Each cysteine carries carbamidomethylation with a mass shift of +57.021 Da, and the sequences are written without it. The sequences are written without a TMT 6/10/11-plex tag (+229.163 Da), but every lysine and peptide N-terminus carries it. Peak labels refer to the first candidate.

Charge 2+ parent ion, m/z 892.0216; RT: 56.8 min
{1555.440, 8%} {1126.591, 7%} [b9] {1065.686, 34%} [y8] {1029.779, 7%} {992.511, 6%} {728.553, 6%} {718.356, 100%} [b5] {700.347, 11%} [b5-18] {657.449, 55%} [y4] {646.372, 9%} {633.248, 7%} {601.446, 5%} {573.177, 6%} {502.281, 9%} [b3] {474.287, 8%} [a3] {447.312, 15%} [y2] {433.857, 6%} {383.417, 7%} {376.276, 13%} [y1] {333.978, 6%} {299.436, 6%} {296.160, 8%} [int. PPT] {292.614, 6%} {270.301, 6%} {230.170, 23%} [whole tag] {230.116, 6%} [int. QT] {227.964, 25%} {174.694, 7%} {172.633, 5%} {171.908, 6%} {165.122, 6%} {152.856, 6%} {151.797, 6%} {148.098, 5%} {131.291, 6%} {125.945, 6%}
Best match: SGQTDPPTIPIAK, probability 90%
Elemental formula: C74[13C]8H137N17[15N]2O24
Theoretical neutral mass: 1782.0293 Da
Precursor error: -0.4 ppm
Matched intensity: 63%
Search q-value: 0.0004
Residues whose order the peaks leave open: S1-Q3, T4-D5, P6-I9, P10-I11

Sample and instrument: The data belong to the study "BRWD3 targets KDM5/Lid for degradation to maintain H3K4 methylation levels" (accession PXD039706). Organism of origin: Drosophila melanogaster. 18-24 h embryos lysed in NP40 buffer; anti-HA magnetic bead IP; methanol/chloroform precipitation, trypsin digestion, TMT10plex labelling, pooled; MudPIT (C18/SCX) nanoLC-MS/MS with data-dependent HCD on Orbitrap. The sample: material: embryos; time: 18-24 h after egg laying; extract: anti-HA immunoprecipitation; mixed conditions: BRWD3-HA IP and Oregon-R control IP, 3 replicates each. The peptides come from proteins digested with trypsin. Mass spectrometer: Orbitrap Fusion. Fragmentation method: HCD.